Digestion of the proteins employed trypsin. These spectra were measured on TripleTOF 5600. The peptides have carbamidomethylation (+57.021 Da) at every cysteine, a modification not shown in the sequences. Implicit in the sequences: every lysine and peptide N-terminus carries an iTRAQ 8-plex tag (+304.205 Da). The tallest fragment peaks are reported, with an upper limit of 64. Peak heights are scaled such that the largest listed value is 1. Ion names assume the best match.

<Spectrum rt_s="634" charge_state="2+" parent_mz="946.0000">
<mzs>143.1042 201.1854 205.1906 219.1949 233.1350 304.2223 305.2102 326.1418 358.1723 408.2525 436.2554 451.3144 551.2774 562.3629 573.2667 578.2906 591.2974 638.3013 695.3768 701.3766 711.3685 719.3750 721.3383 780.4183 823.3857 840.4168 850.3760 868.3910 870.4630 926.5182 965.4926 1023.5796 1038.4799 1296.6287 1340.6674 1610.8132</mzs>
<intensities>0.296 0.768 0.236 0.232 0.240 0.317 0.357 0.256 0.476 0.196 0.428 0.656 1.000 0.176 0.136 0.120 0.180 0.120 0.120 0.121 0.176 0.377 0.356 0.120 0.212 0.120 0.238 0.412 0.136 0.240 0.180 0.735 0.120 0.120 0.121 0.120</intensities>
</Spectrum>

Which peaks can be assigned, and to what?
[(451.3144, "y1"), (926.5182, "y5"), (1023.5796, "y6"), (1340.6674, "y9"), (436.2554, "b1"), (551.2774, "b2"), (638.3013, "b3"), (868.3910, "b5"), (719.3750, "y10-H2O^2"), (721.3383, "b4-H2O"), (850.3760, "b5-H2O"), (408.2525, "a1"), (358.1723, "int. PPY"), (573.2667, "int. PPYSQ"), (305.2102, "whole tag")]

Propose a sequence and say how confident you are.
MDSTEPPYSQK (prob. 99%)